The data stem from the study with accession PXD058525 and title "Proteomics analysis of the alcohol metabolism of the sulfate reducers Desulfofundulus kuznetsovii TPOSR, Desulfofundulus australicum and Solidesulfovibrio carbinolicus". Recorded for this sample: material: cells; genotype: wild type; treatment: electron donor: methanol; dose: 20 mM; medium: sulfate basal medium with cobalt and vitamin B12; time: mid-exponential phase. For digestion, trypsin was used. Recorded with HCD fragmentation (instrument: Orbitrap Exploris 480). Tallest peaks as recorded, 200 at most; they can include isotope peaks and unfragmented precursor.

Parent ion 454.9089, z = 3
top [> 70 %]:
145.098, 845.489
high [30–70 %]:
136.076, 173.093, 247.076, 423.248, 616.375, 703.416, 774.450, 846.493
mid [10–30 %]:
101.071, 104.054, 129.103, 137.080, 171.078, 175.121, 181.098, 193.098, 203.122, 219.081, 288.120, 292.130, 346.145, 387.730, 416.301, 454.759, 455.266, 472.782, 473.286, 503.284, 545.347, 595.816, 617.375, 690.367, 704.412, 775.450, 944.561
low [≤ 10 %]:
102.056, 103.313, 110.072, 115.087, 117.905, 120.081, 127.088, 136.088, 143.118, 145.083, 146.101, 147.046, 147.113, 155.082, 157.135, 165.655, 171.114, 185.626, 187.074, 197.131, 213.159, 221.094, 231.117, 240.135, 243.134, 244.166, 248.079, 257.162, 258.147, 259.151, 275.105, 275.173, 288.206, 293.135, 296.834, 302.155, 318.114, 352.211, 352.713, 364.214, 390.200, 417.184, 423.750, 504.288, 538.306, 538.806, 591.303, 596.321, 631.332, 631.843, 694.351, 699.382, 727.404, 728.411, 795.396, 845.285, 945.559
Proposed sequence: TADMVAASAEKIR (prob. 99%)
Modified residues: none
Theoretical neutral mass: 1361.6973 Da
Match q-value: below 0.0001
From protein: Tyrosine--tRNA ligase (tyrS, A0A4P6HU74)
Residues: 90-102
Measured neutral mass: 1361.705 Da
Fragment matches: 175.121 [y1], 288.206 [y2], 416.301 [y3], 545.347 [y4], 616.375 [y5], 703.416 [y6], 352.211 [y6 2+], 774.450 [y7], 387.730 [y7 2+], 845.489 [y8], 423.248 [y8 2+], 944.561 [y9], 472.782 [y9 2+], 538.306 [y10 2+], 595.816 [y11 2+], 631.332 [y12 2+], 173.093 [b2], 288.120 [b3], 155.082 [b2-H2O], 145.098 [a2], 143.118 [internal VA-CO], 171.114 [internal VA], 187.074 [internal AD], 203.122 [internal MV-CO], 219.081 [internal DM-CO], 231.117 [internal MV], 240.135 [internal EK-H2O], 247.076 [internal DM], 258.147 [internal EK], 302.155 [internal MVA], 318.114 [internal ADM], 346.145 [internal DMV], 417.184 [internal ADMV], 102.056 [immonium E], 104.054 [immonium M], 146.101 [a2 isotope], 248.079 [internal DM isotope], 259.151 [internal EK isotope], 352.713 [y6 2+ isotope], 423.750 [y8 2+ isotope], 473.286 [y9 2+ isotope], 538.806 [y10 2+ isotope], 596.321 [y11 2+ isotope], 775.450 [y7 isotope], 846.493 [y8 isotope], 945.559 [y9 isotope]